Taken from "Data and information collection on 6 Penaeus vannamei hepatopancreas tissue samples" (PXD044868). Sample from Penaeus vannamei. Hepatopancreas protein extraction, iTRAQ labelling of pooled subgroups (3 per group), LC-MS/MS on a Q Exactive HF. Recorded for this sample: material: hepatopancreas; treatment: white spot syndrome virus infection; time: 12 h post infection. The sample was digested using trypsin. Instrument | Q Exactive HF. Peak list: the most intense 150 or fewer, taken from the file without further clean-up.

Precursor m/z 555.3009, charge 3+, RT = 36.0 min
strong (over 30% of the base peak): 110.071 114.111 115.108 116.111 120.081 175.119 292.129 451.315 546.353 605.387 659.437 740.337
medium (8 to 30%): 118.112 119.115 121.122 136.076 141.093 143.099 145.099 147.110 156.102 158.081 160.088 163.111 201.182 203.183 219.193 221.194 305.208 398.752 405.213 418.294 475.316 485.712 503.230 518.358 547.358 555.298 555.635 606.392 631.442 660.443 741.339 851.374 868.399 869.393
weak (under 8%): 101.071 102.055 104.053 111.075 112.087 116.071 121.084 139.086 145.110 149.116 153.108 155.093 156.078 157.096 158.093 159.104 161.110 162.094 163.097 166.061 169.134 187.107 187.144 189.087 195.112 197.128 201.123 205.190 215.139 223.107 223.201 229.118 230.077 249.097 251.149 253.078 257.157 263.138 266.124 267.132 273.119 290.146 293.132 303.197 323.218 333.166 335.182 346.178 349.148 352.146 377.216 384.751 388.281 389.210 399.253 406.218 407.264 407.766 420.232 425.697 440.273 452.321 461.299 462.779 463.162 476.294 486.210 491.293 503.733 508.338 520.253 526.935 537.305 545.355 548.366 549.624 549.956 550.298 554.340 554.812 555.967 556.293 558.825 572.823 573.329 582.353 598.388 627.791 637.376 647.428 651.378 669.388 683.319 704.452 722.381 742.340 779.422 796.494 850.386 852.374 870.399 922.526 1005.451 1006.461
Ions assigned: 175.119: y1+ +R | 290.146: y2+ +D | 389.210: y3+ +V | 195.112: y3++ | 520.253: y4+ +M | 683.319: y5+ +Y | 740.337: y6+ +G | 868.399: y7+ +Q | 1005.451: y8+ +H | 503.230: y8++ | 418.294: b1+ +[iTRAQ8plex]-L | 475.316: b2+ +G | 546.353: b3+ +A | 659.437: b4+ +I | 796.494: b5+ +H | 398.752: b5++ | 462.779: b6++ +Q | 491.293: b7++ +G | 572.823: b8++ +Y | 158.093: y1-NH3+ | 273.119: y2-NH3+ | 850.386: y7-H2O+ | 851.374: y7-NH3+ | 425.697: y7-H2O++ | 518.358: a3+ | 631.442: a4+ | 549.624: p-NH3+++ | 555.298: p+++ | 251.149: IH internal | 266.124: HQ internal | 349.148: QGY internal | 486.210: HQGY internal | 101.071: immonium Q | 104.053: immonium M | 110.071: immonium H | 112.087: immonium R-NH3 | 136.076: immonium Y | 114.111: reporter ion | 115.108: reporter ion | 116.111: reporter ion | 118.112: reporter ion | 119.115: reporter ion | 121.122: reporter ion | 111.075: immonium H iso1 | 399.253: b5++ iso1 | 503.733: y8++ iso1 | 547.358: b3+ iso1 | 548.366: b3+ iso2 | 549.956: p-NH3+++ iso1 | 555.635: p+++ iso1 | 555.967: p+++ iso2 | 573.329: b8++ iso1 | 660.443: b4+ iso1 | 741.339: y6+ iso1 | 742.340: y6+ iso2 | 852.374: y7-NH3+ iso1 | 1006.461: y8+ iso1
Leading candidate: [iTRAQ8plex]-LGAIHQGYMVDR 0.99
Calculated mass: 1662.8819 Da
Mass error: -0.6 ppm
Intensity explained: 54%
Backbone bonds with an ion: 11 of 11
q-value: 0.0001
Cleavage: one end was not made by the enzyme